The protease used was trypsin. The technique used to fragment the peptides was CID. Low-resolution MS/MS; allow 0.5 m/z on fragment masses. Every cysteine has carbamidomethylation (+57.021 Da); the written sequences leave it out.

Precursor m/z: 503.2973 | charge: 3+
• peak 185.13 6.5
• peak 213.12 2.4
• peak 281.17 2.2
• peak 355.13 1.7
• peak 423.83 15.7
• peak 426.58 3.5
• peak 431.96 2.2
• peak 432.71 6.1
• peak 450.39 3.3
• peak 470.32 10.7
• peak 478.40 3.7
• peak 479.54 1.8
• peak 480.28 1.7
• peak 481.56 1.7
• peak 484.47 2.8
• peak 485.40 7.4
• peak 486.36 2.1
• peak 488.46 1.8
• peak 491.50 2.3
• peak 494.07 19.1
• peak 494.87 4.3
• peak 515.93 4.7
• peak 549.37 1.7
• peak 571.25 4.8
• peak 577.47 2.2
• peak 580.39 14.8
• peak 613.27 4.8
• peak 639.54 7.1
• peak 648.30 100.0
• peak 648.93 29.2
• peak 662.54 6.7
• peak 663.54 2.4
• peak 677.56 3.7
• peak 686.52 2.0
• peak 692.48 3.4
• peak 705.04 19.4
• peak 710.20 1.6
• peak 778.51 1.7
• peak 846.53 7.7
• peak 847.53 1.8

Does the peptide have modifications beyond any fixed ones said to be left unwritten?
Yes, the following: a heavy SILAC label on K3, a heavy SILAC label on K8 and a heavy SILAC label on K13.

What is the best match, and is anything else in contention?
VIK(+8.01)EALPK(+8.01)EEAEK(+8.01) (prob. 0.99)

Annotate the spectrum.
484.47 -> y4 | 846.53 -> y7 | 423.83 -> y7^2 | 515.93 -> y9^2 | 580.39 -> y10^2 | 648.30 -> y11^2 | 705.04 -> y12^2 | 470.32 -> y12^3 | 213.12 -> b2 | 478.40 -> b4 | 549.37 -> b5 | 662.54 -> b6 | 577.47 -> b10^2 | 677.56 -> b12^2 | 450.39 -> a4 | 663.54 -> b6+i | 847.53 -> y7+i

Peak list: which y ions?
y4, y7, y9, y10, y11 and y12.

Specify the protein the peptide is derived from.
Large ribosomal subunit protein bL12 (rplL, A6QEJ2), residues 95 to 107.

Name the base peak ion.
The signal at m/z 648.30 is annotated y11^2: the last 11 residues (KEALPKEEAEK), charge 2+.

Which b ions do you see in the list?
b2, b4, b5, b6, b10 and b12.